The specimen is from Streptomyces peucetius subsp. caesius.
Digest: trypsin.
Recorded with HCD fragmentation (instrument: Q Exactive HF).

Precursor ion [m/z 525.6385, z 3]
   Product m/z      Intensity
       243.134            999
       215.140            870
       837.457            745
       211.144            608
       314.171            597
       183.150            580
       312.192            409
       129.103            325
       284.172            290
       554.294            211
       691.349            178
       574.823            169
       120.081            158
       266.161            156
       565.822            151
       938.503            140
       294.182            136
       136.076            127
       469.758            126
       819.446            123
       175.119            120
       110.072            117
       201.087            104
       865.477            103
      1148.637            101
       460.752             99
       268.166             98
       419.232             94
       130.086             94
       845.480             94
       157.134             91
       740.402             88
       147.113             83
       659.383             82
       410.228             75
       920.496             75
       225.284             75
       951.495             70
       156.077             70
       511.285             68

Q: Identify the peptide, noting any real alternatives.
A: LEALPLTPGGKVDHK (high)

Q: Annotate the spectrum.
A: y1 147.11, y2 284.17, y7 740.40, y8 837.46, y8^2 419.23, y9 938.50, y9^2 469.76, y11 1148.64, y11^2 574.82, b2 243.13, b3 314.17, y1-H2O 129.10, y1-NH3 130.09, y2-H2O 266.16, y8-H2O 819.45, y8-H2O^2 410.23, y9-H2O 920.50, y9-H2O^2 460.75, y11-H2O^2 565.82, a2 215.14, LP-CO internal 183.15, EA internal 201.09, LP internal 211.14, PLT-H2O internal 294.18, PLT internal 312.19, PGGKVD internal 554.29, H immonium 110.07

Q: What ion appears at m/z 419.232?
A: m/z 419.232 = y8^2; the last 8 residues (PGGKVDHK), charge 2+.